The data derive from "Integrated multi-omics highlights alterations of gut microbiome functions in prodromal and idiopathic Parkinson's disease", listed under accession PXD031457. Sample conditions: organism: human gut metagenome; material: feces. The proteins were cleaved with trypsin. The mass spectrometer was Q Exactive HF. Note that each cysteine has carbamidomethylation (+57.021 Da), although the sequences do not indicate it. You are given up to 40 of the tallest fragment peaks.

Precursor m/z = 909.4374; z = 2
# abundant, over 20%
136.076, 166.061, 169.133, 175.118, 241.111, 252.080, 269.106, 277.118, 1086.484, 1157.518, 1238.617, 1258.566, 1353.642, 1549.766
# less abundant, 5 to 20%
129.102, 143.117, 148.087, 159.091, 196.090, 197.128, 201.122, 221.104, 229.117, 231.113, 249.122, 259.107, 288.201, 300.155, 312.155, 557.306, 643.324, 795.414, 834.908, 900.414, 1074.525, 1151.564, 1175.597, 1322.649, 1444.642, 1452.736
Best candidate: MHPVDSNELSFMLAAR
Posterior probability: 0.90
Formula: C78H124N22O24S2
Calculated monoisotopic mass: 1816.8600 Da
Cleavages seen: 5 of 15
Marked peaks: b2 269.106, y14 1549.766, y12 1353.642, y11 1238.617, y1 175.118, a2 241.111, y7 795.414, internal PVD 312.155, y15-H2O++ 834.908